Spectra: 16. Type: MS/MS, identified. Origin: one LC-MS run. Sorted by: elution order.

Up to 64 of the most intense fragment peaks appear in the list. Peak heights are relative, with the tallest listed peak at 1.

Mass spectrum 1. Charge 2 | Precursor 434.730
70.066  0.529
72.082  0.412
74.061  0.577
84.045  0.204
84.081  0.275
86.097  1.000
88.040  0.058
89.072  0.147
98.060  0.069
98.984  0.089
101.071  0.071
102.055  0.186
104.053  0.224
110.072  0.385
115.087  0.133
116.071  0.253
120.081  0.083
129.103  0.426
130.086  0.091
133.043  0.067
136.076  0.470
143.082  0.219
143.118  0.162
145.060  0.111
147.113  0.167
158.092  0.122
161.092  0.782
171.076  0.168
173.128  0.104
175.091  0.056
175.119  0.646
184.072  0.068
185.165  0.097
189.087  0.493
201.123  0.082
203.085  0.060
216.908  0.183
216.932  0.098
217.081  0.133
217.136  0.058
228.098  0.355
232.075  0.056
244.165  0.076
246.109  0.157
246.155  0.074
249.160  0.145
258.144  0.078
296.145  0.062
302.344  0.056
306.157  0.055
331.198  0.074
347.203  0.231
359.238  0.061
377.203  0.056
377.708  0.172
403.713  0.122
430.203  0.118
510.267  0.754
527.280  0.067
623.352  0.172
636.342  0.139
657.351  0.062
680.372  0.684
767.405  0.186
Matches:
  TSGLYTAR - 99%
Fragment ions: y1 = 175.119 | y2 = 246.155 | y3 = 347.203 | y4 = 510.267 | y5 = 623.352 | y6 = 680.372 | y7 = 767.405 | b2 = 189.087 | b3 = 246.109 | y1-NH3 = 158.092 | b2-H2O = 171.076 | b3-H2O = 228.098 | a1 = 74.061 | a2 = 161.092 | internal SG = 145.060 | internal SGL = 258.144 | imm. L/I = 86.097 | imm. Y = 136.076

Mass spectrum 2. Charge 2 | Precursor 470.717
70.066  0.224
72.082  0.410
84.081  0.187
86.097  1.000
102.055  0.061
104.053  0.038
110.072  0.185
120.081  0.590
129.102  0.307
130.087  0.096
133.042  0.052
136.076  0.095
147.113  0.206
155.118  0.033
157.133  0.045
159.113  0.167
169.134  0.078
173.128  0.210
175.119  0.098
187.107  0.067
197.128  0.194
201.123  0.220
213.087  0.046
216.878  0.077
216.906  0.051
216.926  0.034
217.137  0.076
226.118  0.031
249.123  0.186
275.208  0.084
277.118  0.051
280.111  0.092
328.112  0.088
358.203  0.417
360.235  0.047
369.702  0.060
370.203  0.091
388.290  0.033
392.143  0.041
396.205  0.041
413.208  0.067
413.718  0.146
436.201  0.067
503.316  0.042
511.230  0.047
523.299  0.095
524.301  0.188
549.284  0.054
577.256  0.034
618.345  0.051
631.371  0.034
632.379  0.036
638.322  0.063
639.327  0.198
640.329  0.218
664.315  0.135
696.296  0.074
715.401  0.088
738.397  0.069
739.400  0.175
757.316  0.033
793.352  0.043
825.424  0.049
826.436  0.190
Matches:
  FEDISSDK - 99%
Fragment ions: y1 = 147.113 | y4 = 436.201 | y5 = 549.284 | y6 = 664.315 | y7 = 793.352 | b2 = 277.118 | b3 = 392.143 | y1-H2O = 129.102 | y1-NH3 = 130.087 | a2 = 249.123 | imm. K-NH3 = 84.081 | imm. L/I = 86.097 | imm. E = 102.055 | imm. F = 120.081

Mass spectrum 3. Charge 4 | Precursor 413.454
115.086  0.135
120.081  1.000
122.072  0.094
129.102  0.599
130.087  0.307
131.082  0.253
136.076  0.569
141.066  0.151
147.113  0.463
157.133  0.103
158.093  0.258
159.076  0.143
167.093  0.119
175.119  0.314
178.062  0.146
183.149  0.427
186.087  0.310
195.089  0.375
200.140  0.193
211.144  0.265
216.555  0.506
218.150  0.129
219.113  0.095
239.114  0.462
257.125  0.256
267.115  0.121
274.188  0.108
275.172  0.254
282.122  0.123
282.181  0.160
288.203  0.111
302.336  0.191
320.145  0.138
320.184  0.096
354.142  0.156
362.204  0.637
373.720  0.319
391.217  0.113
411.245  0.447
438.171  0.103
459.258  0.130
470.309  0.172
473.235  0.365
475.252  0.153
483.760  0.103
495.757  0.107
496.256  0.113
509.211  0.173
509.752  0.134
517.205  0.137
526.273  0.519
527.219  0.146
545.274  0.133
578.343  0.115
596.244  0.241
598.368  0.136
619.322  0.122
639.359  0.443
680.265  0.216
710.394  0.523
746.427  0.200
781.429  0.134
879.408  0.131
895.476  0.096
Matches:
  GHSSSASAANAAIDHVR - 99%
Fragment ions: y1 = 175.119 | y2 = 274.188 | y3 = 411.245 | y4 = 526.273 | y5 = 639.359 | y5(2+) = 320.184 | y6 = 710.394 | y7 = 781.429 | y7(2+) = 391.217 | y8 = 895.476 | y9(2+) = 483.760 | b2 = 195.089 | b3 = 282.122 | b6 = 527.219 | y1-NH3 = 158.093 | y9-NH3(2+) = 475.252 | b5-H2O = 438.171 | b6-H2O = 509.211 | b7-H2O = 596.244 | a2 = 167.093 | internal AAN = 257.125

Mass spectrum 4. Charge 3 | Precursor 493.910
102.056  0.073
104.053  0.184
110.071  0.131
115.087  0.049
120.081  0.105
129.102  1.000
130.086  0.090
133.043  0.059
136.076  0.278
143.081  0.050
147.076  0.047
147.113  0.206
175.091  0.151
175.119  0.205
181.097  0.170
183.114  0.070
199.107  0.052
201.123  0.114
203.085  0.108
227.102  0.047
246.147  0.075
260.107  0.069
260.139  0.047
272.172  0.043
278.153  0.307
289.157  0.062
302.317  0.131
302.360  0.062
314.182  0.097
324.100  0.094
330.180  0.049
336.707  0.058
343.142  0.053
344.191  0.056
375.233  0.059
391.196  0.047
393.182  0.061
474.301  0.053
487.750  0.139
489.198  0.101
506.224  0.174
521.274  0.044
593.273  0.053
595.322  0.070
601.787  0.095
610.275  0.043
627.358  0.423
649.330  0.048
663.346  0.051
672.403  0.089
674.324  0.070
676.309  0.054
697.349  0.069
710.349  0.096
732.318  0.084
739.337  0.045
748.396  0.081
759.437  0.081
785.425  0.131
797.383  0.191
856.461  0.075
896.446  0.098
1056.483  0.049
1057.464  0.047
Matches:
  KFDDPEVQKDMK - 99%
Fragment ions: y1 = 147.113 | y2 = 278.153 | y3 = 393.182 | y4 = 521.274 | y5 = 649.330 | y6 = 748.396 | y8(2+) = 487.750 | y11(2+) = 676.309 | b3 = 391.196 | b4 = 506.224 | b6 = 732.318 | b10(2+) = 601.787 | y1-H2O = 129.102 | y1-NH3 = 130.086 | b4-NH3 = 489.198 | b10-NH3(2+) = 593.273 | internal PEVQKD = 697.349 | imm. E = 102.056 | imm. M = 104.053 | imm. F = 120.081
Probable second peptide in the scan: EVSPTVVTR, 2+, precursor 494.28. Ions: y1 = 175.119 | y3 = 375.233 | y4 = 474.301 | y6 = 672.403 | y7 = 759.437

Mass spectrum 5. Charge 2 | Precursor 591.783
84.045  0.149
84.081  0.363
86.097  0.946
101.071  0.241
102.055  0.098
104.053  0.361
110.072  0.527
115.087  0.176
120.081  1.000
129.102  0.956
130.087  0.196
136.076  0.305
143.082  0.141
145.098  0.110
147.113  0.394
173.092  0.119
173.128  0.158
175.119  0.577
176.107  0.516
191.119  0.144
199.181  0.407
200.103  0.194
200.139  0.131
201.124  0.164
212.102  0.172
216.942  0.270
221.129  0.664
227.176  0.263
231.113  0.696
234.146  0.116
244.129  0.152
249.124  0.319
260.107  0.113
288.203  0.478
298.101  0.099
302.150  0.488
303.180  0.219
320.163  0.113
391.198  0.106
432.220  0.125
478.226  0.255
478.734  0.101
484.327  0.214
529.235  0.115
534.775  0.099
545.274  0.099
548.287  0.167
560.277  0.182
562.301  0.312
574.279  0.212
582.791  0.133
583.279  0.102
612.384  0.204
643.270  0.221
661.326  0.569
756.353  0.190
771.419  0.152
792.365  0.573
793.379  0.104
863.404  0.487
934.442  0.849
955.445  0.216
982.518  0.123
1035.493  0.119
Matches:
  FTAAMTQEQR - 99%
Fragment ions: y1 = 175.119 | y2 = 303.180 | y3 = 432.220 | y4 = 560.277 | y5 = 661.326 | y6 = 792.365 | y7 = 863.404 | y8 = 934.442 | y9 = 1035.493 | b2 = 249.124 | b3 = 320.163 | b4 = 391.198 | b2-H2O = 231.113 | b3-H2O = 302.150 | a2 = 221.129 | internal AA-CO = 115.087 | internal AA = 143.082 | internal TA-CO = 145.098 | internal TA = 173.092 | internal TAA = 244.129 | imm. E-H2O = 84.045 | imm. Q = 101.071 | imm. E = 102.055 | imm. M = 104.053 | imm. F = 120.081

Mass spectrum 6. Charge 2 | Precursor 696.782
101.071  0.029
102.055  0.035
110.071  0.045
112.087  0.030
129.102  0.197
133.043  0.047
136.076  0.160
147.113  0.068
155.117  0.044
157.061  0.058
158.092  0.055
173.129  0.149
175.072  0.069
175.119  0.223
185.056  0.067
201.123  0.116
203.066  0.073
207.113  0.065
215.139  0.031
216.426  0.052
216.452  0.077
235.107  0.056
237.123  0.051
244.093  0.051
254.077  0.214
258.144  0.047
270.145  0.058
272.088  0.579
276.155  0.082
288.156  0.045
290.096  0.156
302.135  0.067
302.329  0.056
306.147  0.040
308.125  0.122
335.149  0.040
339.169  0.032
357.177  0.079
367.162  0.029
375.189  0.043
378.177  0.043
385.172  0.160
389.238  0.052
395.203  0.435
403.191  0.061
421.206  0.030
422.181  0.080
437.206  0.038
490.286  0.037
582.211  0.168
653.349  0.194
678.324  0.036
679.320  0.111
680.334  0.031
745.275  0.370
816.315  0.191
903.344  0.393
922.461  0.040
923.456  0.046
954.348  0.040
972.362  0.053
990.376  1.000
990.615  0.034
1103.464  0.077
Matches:
  DSSISSAYC(+57.02)SC(+57.02)R - 99%
Fragment ions: y1 = 175.119 | y2 = 335.149 | y3 = 422.181 | y4 = 582.211 | y5 = 745.275 | y6 = 816.315 | y7 = 903.344 | y8 = 990.376 | y9 = 1103.464 | b2 = 203.066 | b3 = 290.096 | y1-NH3 = 158.092 | y8-H2O = 972.362 | b2-H2O = 185.056 | b3-H2O = 272.088 | b4-H2O = 385.172 | a2 = 175.072 | internal SI-CO = 173.129 | internal SI = 201.123 | internal AY-CO = 207.113 | internal AY = 235.107 | internal SSI-H2O = 270.145 | internal SSI = 288.156 | internal SSIS = 375.189 | imm. R-NH3 = 112.087 | imm. C(cam) = 133.043 | imm. Y = 136.076

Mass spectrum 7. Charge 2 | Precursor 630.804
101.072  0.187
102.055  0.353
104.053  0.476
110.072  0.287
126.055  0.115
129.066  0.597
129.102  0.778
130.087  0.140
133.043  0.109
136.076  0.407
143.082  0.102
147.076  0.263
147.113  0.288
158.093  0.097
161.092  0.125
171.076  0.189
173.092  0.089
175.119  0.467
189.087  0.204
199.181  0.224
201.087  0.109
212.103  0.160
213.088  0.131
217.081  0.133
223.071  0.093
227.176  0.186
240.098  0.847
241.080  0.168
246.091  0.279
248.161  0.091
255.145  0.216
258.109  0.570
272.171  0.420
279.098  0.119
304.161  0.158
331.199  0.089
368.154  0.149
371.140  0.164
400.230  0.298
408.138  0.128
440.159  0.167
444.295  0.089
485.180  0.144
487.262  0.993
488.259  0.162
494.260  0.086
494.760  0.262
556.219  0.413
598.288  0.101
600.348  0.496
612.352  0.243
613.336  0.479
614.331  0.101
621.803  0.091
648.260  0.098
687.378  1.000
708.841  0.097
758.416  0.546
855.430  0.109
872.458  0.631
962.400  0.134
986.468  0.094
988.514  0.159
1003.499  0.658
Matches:
  EQMNASISGAPR - 99%
Fragment ions: y1 = 175.119 | y2 = 272.171 | y4 = 400.230 | y5 = 487.262 | y6 = 600.348 | y7 = 687.378 | y8 = 758.416 | y9 = 872.458 | y10 = 1003.499 | b2 = 258.109 | y1-NH3 = 158.093 | y2-NH3 = 255.145 | y9-NH3 = 855.430 | y10-NH3 = 986.468 | b2-H2O = 240.098 | b2-NH3 = 241.080 | b3-H2O = 371.140 | b4-H2O = 485.180 | b5-H2O = 556.219 | a1 = 102.055 | p-H2O(2+) = 621.803 | internal GA = 129.066 | internal MN = 246.091 | imm. Q = 101.072 | imm. M = 104.053

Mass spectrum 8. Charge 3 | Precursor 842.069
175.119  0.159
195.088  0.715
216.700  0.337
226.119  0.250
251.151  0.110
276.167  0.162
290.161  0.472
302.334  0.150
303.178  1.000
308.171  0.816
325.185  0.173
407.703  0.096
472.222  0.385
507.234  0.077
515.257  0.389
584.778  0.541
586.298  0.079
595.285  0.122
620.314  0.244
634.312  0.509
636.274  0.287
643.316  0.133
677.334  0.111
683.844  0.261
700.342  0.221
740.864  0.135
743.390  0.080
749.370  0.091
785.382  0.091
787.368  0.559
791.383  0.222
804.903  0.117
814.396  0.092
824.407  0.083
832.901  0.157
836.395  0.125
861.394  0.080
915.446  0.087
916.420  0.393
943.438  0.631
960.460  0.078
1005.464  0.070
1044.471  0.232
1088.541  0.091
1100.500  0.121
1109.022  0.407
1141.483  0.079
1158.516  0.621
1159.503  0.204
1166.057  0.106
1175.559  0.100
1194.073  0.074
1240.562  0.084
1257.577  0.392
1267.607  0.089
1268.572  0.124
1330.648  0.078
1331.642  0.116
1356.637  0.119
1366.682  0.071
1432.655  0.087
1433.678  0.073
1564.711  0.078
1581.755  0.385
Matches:
  HGIPNASHEPQVVNQESGGAPDQR - 99%
Fragment ions: y1 = 175.119 | y2 = 303.178 | y4 = 515.257 | y5 = 586.298 | y6 = 643.316 | y7 = 700.342 | y8 = 787.368 | y9 = 916.420 | y10 = 1044.471 | y11 = 1158.516 | y12 = 1257.577 | y13 = 1356.637 | y15 = 1581.755 | y15(2+) = 791.383 | y21(2+) = 1109.022 | y23(2+) = 1194.073 | b2 = 195.088 | b3 = 308.171 | b7 = 677.334 | b8 = 814.396 | b8(2+) = 407.703 | b9 = 943.438 | b9(2+) = 472.222 | b11(2+) = 584.778 | b12 = 1267.607 | b12(2+) = 634.312 | b13 = 1366.682 | b13(2+) = 683.844 | b14(2+) = 740.864 | b15(2+) = 804.903 | b20(2+) = 1005.464 | b23(2+) = 1175.559 | y11-NH3 = 1141.483 | y12-NH3 = 1240.562 | y15-NH3 = 1564.711 | y21-NH3(2+) = 1100.500 | b3-H2O = 290.161 | a9 = 915.446 | p-NH3(3+) = 836.395 | internal PQ = 226.119 | internal IPN = 325.185 | internal PNASH = 507.234 | internal PNASHE = 636.274

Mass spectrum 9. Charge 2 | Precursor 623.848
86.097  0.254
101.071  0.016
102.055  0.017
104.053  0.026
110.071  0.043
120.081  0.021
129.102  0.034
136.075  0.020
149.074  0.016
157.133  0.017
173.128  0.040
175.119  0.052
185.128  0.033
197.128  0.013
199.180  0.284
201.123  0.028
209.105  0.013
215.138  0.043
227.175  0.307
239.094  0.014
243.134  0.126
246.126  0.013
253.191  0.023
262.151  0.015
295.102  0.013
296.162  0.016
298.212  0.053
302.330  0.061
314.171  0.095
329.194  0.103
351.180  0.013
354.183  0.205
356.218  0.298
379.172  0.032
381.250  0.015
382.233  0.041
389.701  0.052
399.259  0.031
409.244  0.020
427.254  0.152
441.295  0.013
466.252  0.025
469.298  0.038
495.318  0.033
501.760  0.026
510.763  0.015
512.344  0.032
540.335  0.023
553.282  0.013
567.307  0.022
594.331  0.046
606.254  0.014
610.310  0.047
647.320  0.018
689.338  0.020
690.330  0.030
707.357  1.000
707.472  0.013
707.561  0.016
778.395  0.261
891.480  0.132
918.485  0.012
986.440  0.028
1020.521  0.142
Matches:
  LLELAPGSHPGR - 99%
Fragment ions: y1 = 175.119 | y3 = 329.194 | y4 = 466.252 | y5 = 553.282 | y6 = 610.310 | y7 = 707.357 | y7(2+) = 354.183 | y8 = 778.395 | y8(2+) = 389.701 | y9 = 891.480 | y10 = 1020.521 | y10(2+) = 510.763 | y11(2+) = 567.307 | b2 = 227.175 | b3 = 356.218 | b4 = 469.298 | b5 = 540.335 | y7-NH3 = 690.330 | y10-H2O(2+) = 501.760 | a2 = 199.180 | a5 = 512.344 | internal LA-CO = 157.133 | internal LA = 185.128 | internal LE-CO = 215.138 | internal LE = 243.134 | internal ELA-H2O = 296.162 | internal ELA = 314.171 | internal PGSH = 379.172 | internal LELA = 427.254 | imm. L/I = 86.097 | imm. E = 102.055 | imm. H = 110.071

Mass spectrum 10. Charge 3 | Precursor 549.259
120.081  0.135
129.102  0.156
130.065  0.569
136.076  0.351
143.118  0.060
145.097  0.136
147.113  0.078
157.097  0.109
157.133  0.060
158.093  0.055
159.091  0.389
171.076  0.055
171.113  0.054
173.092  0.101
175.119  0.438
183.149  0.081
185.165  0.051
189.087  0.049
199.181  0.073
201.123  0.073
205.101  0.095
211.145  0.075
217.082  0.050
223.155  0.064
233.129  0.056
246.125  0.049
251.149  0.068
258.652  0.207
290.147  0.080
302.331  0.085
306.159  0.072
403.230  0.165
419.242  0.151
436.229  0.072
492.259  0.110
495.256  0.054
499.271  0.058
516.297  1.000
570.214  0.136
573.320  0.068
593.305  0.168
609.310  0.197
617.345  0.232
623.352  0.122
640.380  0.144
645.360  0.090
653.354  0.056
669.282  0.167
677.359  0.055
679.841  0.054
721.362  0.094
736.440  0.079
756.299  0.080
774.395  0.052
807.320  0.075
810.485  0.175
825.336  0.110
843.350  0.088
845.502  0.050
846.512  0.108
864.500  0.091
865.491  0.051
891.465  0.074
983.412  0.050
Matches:
  TSEHDVSSWTPLMR - 99%
Fragment ions: y1 = 175.119 | y2 = 306.159 | y3 = 419.242 | y4 = 516.297 | y4(2+) = 258.652 | y5 = 617.345 | b2 = 189.087 | b5 = 570.214 | b6 = 669.282 | b8 = 843.350 | y1-NH3 = 158.093 | y4-NH3 = 499.271 | b2-H2O = 171.076 | b8-H2O = 825.336 | imm. W = 159.091

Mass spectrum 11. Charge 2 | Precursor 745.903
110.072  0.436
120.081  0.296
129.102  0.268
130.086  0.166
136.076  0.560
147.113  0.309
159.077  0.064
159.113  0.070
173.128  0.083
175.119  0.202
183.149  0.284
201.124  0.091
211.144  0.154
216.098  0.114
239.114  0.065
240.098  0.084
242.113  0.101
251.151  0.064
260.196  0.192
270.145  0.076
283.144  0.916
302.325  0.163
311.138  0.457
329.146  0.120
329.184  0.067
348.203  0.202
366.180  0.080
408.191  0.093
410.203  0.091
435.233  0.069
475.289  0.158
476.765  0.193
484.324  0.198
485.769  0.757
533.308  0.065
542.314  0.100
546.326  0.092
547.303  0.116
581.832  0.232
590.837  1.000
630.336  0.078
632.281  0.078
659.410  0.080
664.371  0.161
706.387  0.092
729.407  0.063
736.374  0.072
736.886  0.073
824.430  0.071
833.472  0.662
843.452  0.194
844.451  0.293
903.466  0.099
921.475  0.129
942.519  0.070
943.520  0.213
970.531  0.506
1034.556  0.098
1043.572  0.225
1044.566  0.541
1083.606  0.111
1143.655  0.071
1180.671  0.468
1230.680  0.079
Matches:
  YFPLHSSLASQIK - 99%
Fragment ions: y1 = 147.113 | y2 = 260.196 | y4 = 475.289 | y5 = 546.326 | y6 = 659.410 | y8 = 833.472 | y9 = 970.531 | y9(2+) = 485.769 | y10 = 1083.606 | y10(2+) = 542.314 | y11 = 1180.671 | y11(2+) = 590.837 | y12(2+) = 664.371 | b2 = 311.138 | b3 = 408.191 | y1-H2O = 129.102 | y1-NH3 = 130.086 | y7-NH3 = 729.407 | y9-H2O(2+) = 476.765 | y10-H2O(2+) = 533.308 | y11-H2O(2+) = 581.832 | a2 = 283.144 | internal AS = 159.077 | internal SL-CO = 173.128 | internal PL-CO = 183.149 | internal SL = 201.124 | internal PL = 211.144 | internal SQ = 216.098 | internal LH = 251.151 | internal SQI = 329.184 | internal PLH = 348.203 | internal PLHS = 435.233 | imm. H = 110.072 | imm. F = 120.081 | imm. Y = 136.076

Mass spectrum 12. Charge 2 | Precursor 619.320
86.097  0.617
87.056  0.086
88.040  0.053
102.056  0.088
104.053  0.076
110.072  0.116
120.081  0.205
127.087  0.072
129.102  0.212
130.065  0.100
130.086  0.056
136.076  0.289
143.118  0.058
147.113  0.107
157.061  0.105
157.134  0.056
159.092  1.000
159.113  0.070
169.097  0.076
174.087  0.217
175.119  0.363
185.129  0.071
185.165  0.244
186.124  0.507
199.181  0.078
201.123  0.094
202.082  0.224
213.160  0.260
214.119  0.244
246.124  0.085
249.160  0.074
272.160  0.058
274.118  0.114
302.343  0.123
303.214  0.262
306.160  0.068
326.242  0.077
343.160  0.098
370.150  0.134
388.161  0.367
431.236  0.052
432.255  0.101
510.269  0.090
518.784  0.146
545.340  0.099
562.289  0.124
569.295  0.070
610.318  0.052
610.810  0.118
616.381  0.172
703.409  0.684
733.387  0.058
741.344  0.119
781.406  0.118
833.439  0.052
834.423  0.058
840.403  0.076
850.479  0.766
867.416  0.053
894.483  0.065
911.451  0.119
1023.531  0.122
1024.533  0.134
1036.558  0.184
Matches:
  NSWFSAIEKR - 99%
Fragment ions: y1 = 175.119 | y2 = 303.214 | y3 = 432.255 | y4 = 545.340 | y5 = 616.381 | y6 = 703.409 | y7 = 850.479 | y8 = 1036.558 | y8(2+) = 518.784 | b2 = 202.082 | b3 = 388.161 | y8-NH3(2+) = 510.269 | b3-H2O = 370.150 | a1 = 87.056 | a2 = 174.087 | p-H2O(2+) = 610.318 | p-NH3(2+) = 610.810 | internal AI-CO = 157.134 | internal AI = 185.129 | internal SW-CO = 246.124 | internal SAI = 272.160 | internal SW = 274.118 | imm. L/I = 86.097 | imm. E = 102.056 | imm. F = 120.081 | imm. W = 159.092

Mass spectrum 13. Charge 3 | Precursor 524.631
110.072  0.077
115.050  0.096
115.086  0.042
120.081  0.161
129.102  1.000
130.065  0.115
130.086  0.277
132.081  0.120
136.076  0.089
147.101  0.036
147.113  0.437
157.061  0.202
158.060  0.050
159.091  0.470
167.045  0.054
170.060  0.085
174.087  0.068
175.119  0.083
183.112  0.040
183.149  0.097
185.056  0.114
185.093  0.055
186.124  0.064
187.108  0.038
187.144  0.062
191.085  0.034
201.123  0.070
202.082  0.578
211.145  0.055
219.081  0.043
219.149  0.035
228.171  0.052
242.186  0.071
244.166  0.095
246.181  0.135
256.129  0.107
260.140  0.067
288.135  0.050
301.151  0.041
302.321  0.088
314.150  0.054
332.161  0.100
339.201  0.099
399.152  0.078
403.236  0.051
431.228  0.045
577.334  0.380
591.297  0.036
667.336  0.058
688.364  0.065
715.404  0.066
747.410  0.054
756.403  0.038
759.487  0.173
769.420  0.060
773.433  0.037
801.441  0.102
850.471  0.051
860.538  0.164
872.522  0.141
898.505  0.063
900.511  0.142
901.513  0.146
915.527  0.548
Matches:
  SNVDLKPLQPSFVK - 90%
Fragment ions: y1 = 147.113 | y2 = 246.181 | y5 = 577.334 | y8 = 915.527 | b2 = 202.082 | b3 = 301.151 | y1-H2O = 129.102 | y1-NH3 = 130.086 | y2-H2O = 228.171 | y6-NH3 = 688.364 | y8-NH3 = 898.505 | b2-NH3 = 185.056 | b4-NH3 = 399.152 | b8-NH3 = 850.471 | a2 = 174.087 | internal PSF-H2O = 314.150 | internal PSF = 332.161 | internal PLQ = 339.201 | internal PSFV = 431.228 | imm. F = 120.081

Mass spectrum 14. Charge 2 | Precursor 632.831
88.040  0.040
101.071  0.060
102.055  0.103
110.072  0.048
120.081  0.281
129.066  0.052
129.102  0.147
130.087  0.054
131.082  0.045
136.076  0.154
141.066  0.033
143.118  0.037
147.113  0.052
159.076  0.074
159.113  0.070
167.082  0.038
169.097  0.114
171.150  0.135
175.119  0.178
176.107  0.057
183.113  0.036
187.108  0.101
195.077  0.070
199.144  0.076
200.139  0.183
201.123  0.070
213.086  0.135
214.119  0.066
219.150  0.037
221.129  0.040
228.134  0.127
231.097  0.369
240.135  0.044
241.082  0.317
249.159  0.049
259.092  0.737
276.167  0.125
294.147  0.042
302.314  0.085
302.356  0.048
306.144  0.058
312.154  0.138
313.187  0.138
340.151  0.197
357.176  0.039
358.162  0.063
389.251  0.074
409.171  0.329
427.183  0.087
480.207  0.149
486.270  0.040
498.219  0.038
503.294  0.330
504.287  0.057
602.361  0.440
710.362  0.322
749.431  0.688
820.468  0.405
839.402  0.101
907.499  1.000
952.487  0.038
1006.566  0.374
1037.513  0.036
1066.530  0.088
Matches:
  EEVSAFVNLTR - 99%
Fragment ions: y1 = 175.119 | y2 = 276.167 | y3 = 389.251 | y4 = 503.294 | y5 = 602.361 | y6 = 749.431 | y7 = 820.468 | y8 = 907.499 | y9 = 1006.566 | b2 = 259.092 | b3 = 358.162 | y4-NH3 = 486.270 | b2-H2O = 241.082 | b3-H2O = 340.151 | b4-H2O = 427.183 | b5-H2O = 498.219 | a1 = 102.055 | a2 = 231.097 | internal SA-CO = 131.082 | internal SA-H2O = 141.066 | internal SA = 159.076 | internal VS-CO = 159.113 | internal VS-H2O = 169.097 | internal VS = 187.108 | internal NL-CO = 200.139 | internal VN = 214.119 | internal NL = 228.134 | internal SAF = 306.144 | imm. F = 120.081

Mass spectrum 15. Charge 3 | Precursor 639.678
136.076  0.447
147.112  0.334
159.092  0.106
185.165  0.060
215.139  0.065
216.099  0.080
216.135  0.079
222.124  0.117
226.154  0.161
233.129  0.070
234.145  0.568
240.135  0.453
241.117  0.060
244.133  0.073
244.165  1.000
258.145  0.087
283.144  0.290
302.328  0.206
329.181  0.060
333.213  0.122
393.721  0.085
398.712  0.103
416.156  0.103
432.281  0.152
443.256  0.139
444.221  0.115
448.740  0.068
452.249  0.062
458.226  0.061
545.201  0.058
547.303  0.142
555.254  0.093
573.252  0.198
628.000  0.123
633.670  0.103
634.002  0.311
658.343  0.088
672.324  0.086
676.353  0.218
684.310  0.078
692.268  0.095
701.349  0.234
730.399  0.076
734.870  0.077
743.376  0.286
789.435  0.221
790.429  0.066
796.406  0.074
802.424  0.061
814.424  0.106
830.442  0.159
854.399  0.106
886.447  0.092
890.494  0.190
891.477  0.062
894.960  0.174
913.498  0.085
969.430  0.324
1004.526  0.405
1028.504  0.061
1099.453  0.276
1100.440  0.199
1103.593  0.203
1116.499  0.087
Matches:
  KEAEDKIVNTLEDVVSK - 99%
Fragment ions: y1 = 147.112 | y2 = 234.145 | y3 = 333.213 | y4 = 432.281 | y5 = 547.303 | y6 = 676.353 | y7 = 789.435 | y9 = 1004.526 | y10 = 1103.593 | y13(2+) = 730.399 | y15(2+) = 830.442 | y16(2+) = 894.960 | b2 = 258.145 | b3 = 329.181 | b4 = 458.226 | b5 = 573.252 | b6 = 701.349 | b7 = 814.424 | b8 = 913.498 | b13(2+) = 743.376 | y2-H2O = 216.135 | y6-H2O = 658.343 | y16-NH3(2+) = 886.447 | b2-H2O = 240.135 | b2-NH3 = 241.117 | b7-H2O(2+) = 398.712 | b8-NH3(2+) = 448.740 | b13-NH3(2+) = 734.870 | p-H2O(3+) = 633.670 | p-NH3(3+) = 634.002 | internal TL = 215.139 | internal NT = 216.099

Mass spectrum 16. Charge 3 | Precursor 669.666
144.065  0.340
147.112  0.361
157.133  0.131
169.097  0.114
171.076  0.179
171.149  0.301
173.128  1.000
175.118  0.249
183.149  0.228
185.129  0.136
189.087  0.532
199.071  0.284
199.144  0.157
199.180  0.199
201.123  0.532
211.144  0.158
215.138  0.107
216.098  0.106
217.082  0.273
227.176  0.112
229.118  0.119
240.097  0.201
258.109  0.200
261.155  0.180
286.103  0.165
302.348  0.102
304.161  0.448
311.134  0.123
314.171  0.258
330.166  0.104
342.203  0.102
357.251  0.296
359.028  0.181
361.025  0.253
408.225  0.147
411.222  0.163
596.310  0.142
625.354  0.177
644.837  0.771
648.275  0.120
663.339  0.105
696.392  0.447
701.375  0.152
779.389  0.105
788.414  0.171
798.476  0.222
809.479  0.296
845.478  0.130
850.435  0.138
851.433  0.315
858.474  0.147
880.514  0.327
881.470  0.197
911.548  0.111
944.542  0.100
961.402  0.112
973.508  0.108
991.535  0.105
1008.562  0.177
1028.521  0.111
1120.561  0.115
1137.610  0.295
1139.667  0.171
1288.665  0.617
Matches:
  DTSGASSLPAFDHSLLFNK - 99%
Fragment ions: y1 = 147.112 | y2 = 261.155 | y3 = 408.225 | y7 = 858.474 | y8 = 973.508 | y10(2+) = 596.310 | y11 = 1288.665 | y11(2+) = 644.837 | y12(2+) = 701.375 | y14(2+) = 788.414 | b2 = 217.082 | b2-H2O = 199.071 | b3-H2O = 286.103 | a2 = 189.087 | internal SGA = 216.098

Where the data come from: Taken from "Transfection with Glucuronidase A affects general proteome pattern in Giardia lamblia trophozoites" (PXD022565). Taxonomy: Giardia duodenalis assemblage B. Protease for the digest: trypsin. Spectra were recorded on Q Exactive HF using HCD fragmentation.